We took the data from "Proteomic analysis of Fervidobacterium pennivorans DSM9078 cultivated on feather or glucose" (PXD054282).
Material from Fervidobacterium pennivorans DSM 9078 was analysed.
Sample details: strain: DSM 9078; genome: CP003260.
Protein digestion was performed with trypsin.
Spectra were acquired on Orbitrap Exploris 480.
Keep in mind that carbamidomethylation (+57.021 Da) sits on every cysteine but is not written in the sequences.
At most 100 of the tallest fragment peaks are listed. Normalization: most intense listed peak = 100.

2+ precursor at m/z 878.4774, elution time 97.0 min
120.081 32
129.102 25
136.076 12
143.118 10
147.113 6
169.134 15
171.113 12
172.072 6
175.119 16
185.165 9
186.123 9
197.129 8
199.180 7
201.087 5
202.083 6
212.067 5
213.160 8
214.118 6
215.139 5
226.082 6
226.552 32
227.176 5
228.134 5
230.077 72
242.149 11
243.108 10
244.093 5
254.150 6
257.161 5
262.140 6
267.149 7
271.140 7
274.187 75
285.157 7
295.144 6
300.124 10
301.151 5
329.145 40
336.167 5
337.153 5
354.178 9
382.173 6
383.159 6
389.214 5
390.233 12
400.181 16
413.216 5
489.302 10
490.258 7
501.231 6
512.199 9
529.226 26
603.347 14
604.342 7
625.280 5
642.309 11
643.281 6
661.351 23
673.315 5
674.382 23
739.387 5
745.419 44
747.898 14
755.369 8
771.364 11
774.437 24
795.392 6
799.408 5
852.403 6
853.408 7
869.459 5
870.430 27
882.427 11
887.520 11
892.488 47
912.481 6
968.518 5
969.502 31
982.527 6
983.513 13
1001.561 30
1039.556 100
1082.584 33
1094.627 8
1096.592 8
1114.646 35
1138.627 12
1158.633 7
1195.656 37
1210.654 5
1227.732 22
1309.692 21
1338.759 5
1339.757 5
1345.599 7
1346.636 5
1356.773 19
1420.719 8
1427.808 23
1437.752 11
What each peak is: 147.11 is y1 | 262.14 is y2 | 390.23 is y3 | 489.30 is y4 | 661.35 is y6 | 774.44 is y7 | 887.52 is y8 | 1001.56 is y9 | 1114.65 is y10 | 1227.73 is y11 | 1356.77 is y12 | 1427.81 is y13 | 230.08 is b2 | 329.15 is b3 | 400.18 is b4 | 529.23 is b5 | 642.31 is b6 | 982.53 is b9 | 129.10 is y1-H2O | 1338.76 is y12-H2O | 1339.76 is y12-NH3 | 212.07 is b2-H2O | 382.17 is b4-H2O | 383.16 is b4-NH3 | 512.20 is b5-NH3 | 625.28 is b6-NH3 | 852.40 is b8-NH3 | 202.08 is a2 | 301.15 is a3 | 501.23 is a5 | 285.16 is internal-NVA
Best match: DNVAEILNIIGDVKDK, 0.99
PTMs: none | Chemical formula: C76H130N20O27 | Matched intensity: 34% | Protein's organism: Fervidobacterium pennivorans | Observed mass: 1754.940 Da | Residues whose order the peaks leave open: D1-N2, G11-D12